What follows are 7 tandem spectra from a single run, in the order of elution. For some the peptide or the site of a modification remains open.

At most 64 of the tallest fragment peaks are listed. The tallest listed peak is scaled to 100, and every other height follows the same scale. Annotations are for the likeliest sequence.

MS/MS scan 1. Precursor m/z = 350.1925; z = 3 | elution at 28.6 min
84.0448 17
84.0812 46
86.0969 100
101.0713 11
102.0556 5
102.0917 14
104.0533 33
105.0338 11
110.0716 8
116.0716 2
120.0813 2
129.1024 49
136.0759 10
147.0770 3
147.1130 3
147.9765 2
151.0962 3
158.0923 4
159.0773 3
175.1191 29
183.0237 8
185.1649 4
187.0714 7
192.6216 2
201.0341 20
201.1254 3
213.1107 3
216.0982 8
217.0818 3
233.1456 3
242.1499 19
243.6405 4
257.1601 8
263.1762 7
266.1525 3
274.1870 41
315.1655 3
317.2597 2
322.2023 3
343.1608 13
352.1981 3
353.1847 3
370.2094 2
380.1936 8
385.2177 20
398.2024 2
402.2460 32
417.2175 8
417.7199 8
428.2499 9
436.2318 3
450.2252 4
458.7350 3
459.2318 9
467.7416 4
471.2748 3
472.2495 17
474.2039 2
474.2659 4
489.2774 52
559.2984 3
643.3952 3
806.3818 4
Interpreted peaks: 84.0448 is E-H2O immonium; 84.0812 is K-NH3 immonium; 86.0969 is L/I immonium; 101.0713 is Q immonium; 102.0556 is E immonium; 104.0533 is M immonium; 158.0923 is y1-NH3; 159.0773 is internal GE-CO; 175.1191 is y1; 187.0714 is internal GE; 216.0982 is internal SQ; 257.1601 is y2-NH3; 274.1870 is y2; 315.1655 is internal KGE; 385.2177 is y3-NH3; 402.2460 is y3; 428.2499 is b4; 458.7350 is y8-H2O++; 459.2318 is y8-NH3++; 467.7416 is y8++; 472.2495 is y4-NH3; 489.2774 is y4; 806.3818 is y7
Best match: IKGEMSQVR via the M+1 peak [0.99]
Modified residues: none | Theoretical neutral mass: 1046.5543 Da

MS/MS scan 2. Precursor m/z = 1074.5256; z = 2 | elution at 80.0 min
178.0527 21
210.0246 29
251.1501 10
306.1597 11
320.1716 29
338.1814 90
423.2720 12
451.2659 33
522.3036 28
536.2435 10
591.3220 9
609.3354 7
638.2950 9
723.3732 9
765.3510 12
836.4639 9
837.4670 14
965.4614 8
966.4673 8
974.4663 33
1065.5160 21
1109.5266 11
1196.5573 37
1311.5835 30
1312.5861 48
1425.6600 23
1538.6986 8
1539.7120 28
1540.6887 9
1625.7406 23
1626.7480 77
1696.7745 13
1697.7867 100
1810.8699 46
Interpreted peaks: 251.1501 is internal HL; 306.1597 is y2; 320.1716 is b3-H2O; 338.1814 is b3; 423.2720 is a4; 451.2659 is b4; 522.3036 is b5; 536.2435 is y4; 591.3220 is b6-H2O; 609.3354 is b6; 723.3732 is b7; 765.3510 is y6; 836.4639 is b8; 837.4670 is b8 iso1; 965.4614 is y8; 966.4673 is y8 iso1; 1065.5160 is parent-NH3++; 1109.5266 is y10; 1196.5573 is y11; 1311.5835 is y12; 1312.5861 is y12 iso1; 1538.6986 is y14; 1539.7120 is y14 iso1; 1625.7406 is y15; 1626.7480 is y15 iso1; 1696.7745 is y16; 1697.7867 is y16 iso1
Best match: LSHLASNIDSGSSIQTTEMR via the M+1 peak [0.99]
Modified residues: none | Theoretical neutral mass: 2146.0324 Da

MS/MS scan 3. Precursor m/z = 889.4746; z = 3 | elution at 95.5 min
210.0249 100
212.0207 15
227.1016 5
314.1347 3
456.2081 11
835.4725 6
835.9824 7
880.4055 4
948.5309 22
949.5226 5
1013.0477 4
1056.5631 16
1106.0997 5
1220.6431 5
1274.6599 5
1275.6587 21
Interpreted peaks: 227.1016 is b2; 314.1347 is b3; 456.2081 is b5; 835.4725 is y16++; 948.5309 is y18++; 1013.0477 is y19++; 1056.5631 is y20++; 1106.0997 is y21++; 1220.6431 is y24++
Best match: PESAAVSEPEPPTQILPPRNPVGGAR [0.90]
Modified residues: none | Theoretical neutral mass: 2665.3824 Da

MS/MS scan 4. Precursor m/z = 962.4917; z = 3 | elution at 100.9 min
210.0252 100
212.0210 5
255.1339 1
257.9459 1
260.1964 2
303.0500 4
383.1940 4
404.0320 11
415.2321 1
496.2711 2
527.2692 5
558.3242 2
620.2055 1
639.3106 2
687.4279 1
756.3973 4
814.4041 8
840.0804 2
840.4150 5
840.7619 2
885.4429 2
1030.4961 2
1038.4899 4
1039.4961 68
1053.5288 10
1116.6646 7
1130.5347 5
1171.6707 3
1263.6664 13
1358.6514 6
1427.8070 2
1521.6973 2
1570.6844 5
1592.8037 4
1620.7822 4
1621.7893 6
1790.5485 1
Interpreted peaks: 415.2321 is y4; 527.2692 is y11++; 756.3973 is b7; 814.4041 is y8; 885.4429 is y9; 1053.5288 is y11; 1130.5347 is b11; 1263.6664 is y13; 1358.6514 is b13; 1620.7822 is b15; 1621.7893 is b15 iso1
Best match: RLESNGVSGTEVEYVPLPAAPSTNPGNK via the M+2 peak [0.90]
Modified residues: none | Theoretical neutral mass: 2882.4410 Da

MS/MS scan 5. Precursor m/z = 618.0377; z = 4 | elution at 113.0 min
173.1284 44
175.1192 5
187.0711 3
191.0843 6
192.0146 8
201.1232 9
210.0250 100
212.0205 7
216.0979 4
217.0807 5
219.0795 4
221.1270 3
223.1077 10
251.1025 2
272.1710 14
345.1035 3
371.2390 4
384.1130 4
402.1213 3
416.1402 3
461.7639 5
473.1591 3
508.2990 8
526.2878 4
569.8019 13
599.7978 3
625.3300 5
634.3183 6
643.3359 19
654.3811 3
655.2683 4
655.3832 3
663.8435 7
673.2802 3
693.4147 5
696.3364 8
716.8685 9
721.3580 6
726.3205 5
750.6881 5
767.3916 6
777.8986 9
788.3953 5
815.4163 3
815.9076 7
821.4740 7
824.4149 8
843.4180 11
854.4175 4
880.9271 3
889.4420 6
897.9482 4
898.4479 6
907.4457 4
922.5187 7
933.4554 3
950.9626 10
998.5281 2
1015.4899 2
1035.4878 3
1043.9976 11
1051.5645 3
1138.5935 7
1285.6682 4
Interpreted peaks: 175.1192 is y1; 191.0843 is a2; 219.0795 is b2; 599.7978 is y9++; 634.3183 is y15+++; 663.8435 is y10++; 696.3364 is y17+++; 721.3580 is y11++; 750.6881 is y18+++; 777.8986 is y12++; 843.4180 is y13++; 898.4479 is y14-H2O++; 907.4457 is y14++; 950.9626 is y15++; 1015.4899 is y16++; 1035.4878 is y17-NH3++; 1043.9976 is y17++
Best match: MSYGESQMLDKAFYEEEVRR via the M+1 peak [0.99]
Modified residues: none | Theoretical neutral mass: 2467.1148 Da

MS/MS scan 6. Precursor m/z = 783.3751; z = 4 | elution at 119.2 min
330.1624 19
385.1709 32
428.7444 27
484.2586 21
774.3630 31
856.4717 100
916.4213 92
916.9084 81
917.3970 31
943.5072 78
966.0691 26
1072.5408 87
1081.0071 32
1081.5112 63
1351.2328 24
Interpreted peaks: 428.7444 is y7++; 856.4717 is y7; 943.5072 is y8; 1072.5408 is y9
Best match: SAADQQRETESQQAGEDLLESPLLQEEK via the M+1 peak [0.45]

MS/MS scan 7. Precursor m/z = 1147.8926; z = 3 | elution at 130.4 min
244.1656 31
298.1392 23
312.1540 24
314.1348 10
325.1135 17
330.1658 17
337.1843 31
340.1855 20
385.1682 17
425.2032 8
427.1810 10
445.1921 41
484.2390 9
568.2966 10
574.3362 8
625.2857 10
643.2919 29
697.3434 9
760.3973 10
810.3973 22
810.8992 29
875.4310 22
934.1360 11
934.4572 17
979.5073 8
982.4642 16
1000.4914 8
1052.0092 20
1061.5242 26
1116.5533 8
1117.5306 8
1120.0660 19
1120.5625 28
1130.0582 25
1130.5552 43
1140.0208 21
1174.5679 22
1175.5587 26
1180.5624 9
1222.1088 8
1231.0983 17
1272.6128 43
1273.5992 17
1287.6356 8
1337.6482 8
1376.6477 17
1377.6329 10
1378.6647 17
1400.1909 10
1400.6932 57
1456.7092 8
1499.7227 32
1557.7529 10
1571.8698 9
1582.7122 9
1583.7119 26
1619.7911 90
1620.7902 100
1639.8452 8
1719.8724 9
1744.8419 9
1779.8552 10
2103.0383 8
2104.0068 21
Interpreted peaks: 244.1656 is y2; 298.1392 is internal EPA; 312.1540 is b3-H2O; 314.1348 is internal DPT; 330.1658 is b3; 340.1855 is internal PEI; 385.1682 is internal EPAS; 425.2032 is internal PTPE; 427.1810 is b4-H2O; 445.1921 is b4; 484.2390 is internal PASEV; 568.2966 is internal PEILD; 574.3362 is y5; 625.2857 is b6-H2O; 643.2919 is b6; 697.3434 is internal PEILDE; 760.3973 is y7; 810.3973 is y16++; 810.8992 is y16++ iso1; 875.4310 is y8; 982.4642 is b9; 1052.0092 is y21++; 1061.5242 is y10; 1116.5533 is y22++; 1400.1909 is y27++; 1619.7911 is y16; 1620.7902 is y16 iso1; 2103.0383 is y21
Best match: DTLDPTPEILDEPASEVPSSSSISVDADKMAPK [0.90]
Modified residues: none | Theoretical neutral mass: 3440.6392 Da | Taxon: Arabidopsis thaliana

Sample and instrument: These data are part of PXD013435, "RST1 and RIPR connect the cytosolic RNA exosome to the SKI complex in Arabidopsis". Sample: Arabidopsis thaliana. Experimental condition: strain: Col-0; material: flower buds. Digestion enzyme: trypsin. The instrument used was Q Exactive.